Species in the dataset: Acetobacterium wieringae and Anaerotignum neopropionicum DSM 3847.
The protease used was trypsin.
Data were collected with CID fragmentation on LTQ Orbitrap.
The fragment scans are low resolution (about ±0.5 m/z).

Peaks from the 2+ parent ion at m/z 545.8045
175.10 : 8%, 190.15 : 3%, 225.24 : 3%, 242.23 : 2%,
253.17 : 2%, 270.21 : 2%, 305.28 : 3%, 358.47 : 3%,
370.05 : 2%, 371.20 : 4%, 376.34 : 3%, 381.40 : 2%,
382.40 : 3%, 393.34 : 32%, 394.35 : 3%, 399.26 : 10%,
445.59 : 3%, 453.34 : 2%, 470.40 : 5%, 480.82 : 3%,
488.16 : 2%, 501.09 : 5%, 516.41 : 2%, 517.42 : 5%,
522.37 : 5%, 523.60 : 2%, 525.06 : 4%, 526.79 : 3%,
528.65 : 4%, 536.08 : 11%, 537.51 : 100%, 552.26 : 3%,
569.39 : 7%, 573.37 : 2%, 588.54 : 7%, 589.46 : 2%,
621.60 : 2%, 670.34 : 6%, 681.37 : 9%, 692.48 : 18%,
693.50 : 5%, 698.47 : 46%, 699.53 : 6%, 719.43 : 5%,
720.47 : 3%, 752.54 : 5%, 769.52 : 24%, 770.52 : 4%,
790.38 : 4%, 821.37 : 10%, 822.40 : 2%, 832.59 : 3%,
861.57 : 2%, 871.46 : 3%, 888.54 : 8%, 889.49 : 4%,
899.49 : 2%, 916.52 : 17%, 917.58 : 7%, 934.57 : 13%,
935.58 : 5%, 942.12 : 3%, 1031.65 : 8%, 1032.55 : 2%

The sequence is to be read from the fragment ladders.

In neutral form, the 2+ precursor at m/z 545.8045 has a mass of 1089.594 Da.

y ions: C-terminus first, starting mass water plus a proton (19.018):
y1 175.10: +156.08 = R
y3 393.34: +218.24 = a gap consistent with A + F, or A + M(+15.99), or M + S
y4 522.37: +129.03 = E
y6 692.48: +170.11 = a gap consistent with A + V, or G + L/I
y7 821.37: +128.89 = E
y8 934.57: +113.20 = L/I
Beyond the last y ion, up to the whole peptide (MH+): 156.03 = R

In the b series, reading runs from the N-terminus and begins at a proton (1.007):
b2 270.21: +269.20 = a gap consistent with L/I + R
b3 399.26: +129.05 = E
b4 470.40: +71.14 = A
b5 569.39: +98.99 = V
b6 698.47: +129.08 = E
b7 769.52: +71.05 = A
b8 916.52: +147.00 = F
(MH+ - H2O) less the final b ion: 156.07 = R

Assigned peptide RLEAVEAFR, theoretical mass 1089.593 Da. Caveat: nothing in these steps tells L from I.

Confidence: 99%
Peak assignments: y1 = 175.10, a2 = 242.23, b2 = 270.21, y2-NH3 = 305.28, b3-H2O = 381.40, b3-NH3 = 382.40, y3 = 393.34, y3 isotope = 394.35, b3 = 399.26, b4-NH3 = 453.34, b4 = 470.40, y4 = 522.37, b5 = 569.39, b6-NH3 = 681.37, y6 = 692.48, y6 isotope = 693.50, b6 = 698.47, b6 isotope = 699.53, b7-NH3 = 752.54, b7 = 769.52, b7 isotope = 770.52, y7 = 821.37, y7 isotope = 822.40, a8 = 888.54, b8-NH3 = 899.49, b8 = 916.52, y8 = 934.57, y8 isotope = 935.58